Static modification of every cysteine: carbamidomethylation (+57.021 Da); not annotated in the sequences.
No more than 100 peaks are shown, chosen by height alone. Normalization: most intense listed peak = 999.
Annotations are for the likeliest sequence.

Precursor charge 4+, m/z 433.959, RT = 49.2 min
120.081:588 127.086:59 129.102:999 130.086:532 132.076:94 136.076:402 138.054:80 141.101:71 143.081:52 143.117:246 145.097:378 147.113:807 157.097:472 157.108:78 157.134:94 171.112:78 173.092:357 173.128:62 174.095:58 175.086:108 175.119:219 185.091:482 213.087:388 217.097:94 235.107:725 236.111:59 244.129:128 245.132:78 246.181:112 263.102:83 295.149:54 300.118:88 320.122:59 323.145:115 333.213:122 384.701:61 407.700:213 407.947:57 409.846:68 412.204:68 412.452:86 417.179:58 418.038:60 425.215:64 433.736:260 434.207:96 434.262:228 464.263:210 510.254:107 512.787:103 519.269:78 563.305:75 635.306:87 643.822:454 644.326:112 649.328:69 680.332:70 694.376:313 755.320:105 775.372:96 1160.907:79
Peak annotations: 129.10 -> y1-H2O; 147.11 -> y1; 120.08 -> Imm-F; 130.09 -> y1-NH3; 185.09 -> b2; 157.10 -> a2; 643.82 -> y13^2; 333.21 -> y3; 323.15 -> internal GAGH; 644.33 -> y13^2 iso1; 246.18 -> y2; 300.12 -> b3; 635.31 -> y13-NH3^2; 412.45 -> y16^4 iso1; 563.31 -> y5; 412.20 -> y16^4; 320.12 -> internal DFG; 417.18 -> internal PDFG
Peptide: SPDFGAGHKDGTETSVK
Chance of being right: 90%
Modified residues: none
Monoisotopic mass: 1731.8064 Da
Explained intensity: 45%
Residues the ladder does not order: G5-T12, E13-T14

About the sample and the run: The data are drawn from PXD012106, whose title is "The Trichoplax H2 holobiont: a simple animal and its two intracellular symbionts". The sample derives from Trichoplax sp. H2. The sample: material: whole animals. The protein sample was treated with trypsin for digestion. Acquisition details: instrument Q Exactive, fragmentation HCD.